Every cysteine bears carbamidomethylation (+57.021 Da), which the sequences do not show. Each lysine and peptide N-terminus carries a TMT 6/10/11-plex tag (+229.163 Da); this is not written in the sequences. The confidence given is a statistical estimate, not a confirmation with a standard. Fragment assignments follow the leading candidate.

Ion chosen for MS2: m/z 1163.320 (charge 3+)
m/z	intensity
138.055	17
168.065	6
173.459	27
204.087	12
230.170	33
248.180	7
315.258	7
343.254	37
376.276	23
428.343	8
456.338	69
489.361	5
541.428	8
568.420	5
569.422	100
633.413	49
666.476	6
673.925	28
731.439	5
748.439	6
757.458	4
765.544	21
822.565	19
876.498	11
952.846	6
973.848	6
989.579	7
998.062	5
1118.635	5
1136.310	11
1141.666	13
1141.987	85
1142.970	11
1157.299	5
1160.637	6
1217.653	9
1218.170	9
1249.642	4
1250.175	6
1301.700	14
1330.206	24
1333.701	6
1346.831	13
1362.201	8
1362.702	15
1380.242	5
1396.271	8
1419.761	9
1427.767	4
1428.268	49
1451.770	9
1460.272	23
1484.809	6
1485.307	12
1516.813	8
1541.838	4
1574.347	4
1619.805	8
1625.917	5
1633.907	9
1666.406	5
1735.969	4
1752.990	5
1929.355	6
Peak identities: 376.276 -> y1 +K | 489.361 -> y2 +I | 633.413 -> y4 +GS | 748.439 -> y5 +D | 876.498 -> y6 +Q | 989.579 -> y7 +L | 1346.831 -> y8 +K | 673.925 -> y8^2 | 731.439 -> y9^2 +D | 1752.990 -> y11 +QY | 998.062 -> y13^2 +LE | 1249.642 -> y18^2 | 1333.701 -> y20^2 +PA | 1362.201 -> y21^2 +G | 1460.272 -> y23^2 +PV | 973.848 -> y23^3 | 1516.813 -> y24^2 +L | 343.254 -> b1 +L | 456.338 -> b2 +I | 569.422 -> b3 +L | 666.476 -> b4 +P | 765.544 -> b5 +V | 822.565 -> b6 +G | 1735.969 -> b15 | 1250.175 -> b19^2 | 1428.268 -> b22^2 +LQD | 1217.653 -> y18-CH4SO^2 | 1301.700 -> y20-CH4SO^2 | 1330.206 -> y21-CH4SO^2 | 1451.770 -> y23-NH3^2 | 1484.809 -> y24-CH4SO^2 | 1419.761 -> b22-NH3^2 | 315.258 -> a1 | 428.343 -> a2 | 541.428 -> a3 | 1141.987 -> precursor-CH4SO^3 | 230.170 -> whole tag | 1362.702 -> y21^2 isotope | 1485.307 -> y24-CH4SO^2 isotope
Ranked matches:
- LILPVGPAGGNQM(ox)LEQYDKLQDGSIK (secure)
Elemental formula: C147[13C]12H262N35[15N]3O46S; Monoisotopic mass: 3486.9365 Da; Matched intensity: 79%; Backbone bonds with an ion: 17 of 25; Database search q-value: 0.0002; Protein: Protein-L-isoaspartate(D-aspartate) O-methyltransferase (PCMT1, P22061); Position in protein: 179-204; Neutral mass: 3486.938 Da

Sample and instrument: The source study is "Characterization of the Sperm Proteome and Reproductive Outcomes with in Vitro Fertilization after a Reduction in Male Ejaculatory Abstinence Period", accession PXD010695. The specimen is from Homo sapiens. Experimental condition: material: sperm from semen; clinical group: normal. The digesting enzyme was trypsin. Spectra were acquired by HCD fragmentation; the instrument was Orbitrap Fusion.